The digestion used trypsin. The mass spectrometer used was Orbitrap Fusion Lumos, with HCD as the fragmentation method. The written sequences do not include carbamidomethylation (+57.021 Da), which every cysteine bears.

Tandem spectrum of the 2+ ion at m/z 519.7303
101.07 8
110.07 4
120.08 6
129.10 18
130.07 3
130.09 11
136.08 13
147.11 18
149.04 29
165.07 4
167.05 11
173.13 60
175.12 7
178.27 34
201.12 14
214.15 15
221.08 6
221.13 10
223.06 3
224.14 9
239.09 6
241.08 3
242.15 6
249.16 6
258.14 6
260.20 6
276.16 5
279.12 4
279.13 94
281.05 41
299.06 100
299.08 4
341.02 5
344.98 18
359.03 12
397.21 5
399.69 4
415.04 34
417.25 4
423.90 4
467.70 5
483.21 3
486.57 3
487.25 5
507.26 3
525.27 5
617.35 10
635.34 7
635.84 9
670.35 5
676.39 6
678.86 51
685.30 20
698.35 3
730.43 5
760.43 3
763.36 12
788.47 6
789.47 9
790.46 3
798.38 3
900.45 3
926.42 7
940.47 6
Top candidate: [Gln->pyro-Glu]-QEICQSYK
Assignment confidence: good, 90%
Modifications: cyclisation to pyroglutamate on the N-terminus
Molecular formula: C44H67N11O16S
Theoretical neutral mass: 1037.4488 Da
Cleavages seen: 5 of 7
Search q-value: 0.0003
Measured neutral mass: 1037.446 Da
Order not fixed by the main ion series: Q1-E2, S6-Y7
Labelled peaks:
m/z 147.11: y1
m/z 397.21: y3
m/z 525.27: y4
m/z 685.30: y5
m/z 798.38: y6
m/z 399.69: y6(2+)
m/z 241.08: b2
m/z 129.10: y1-H2O
m/z 130.09: y1-NH3
m/z 507.26: y4-H2O
m/z 101.07: imm Q
m/z 136.08: imm Y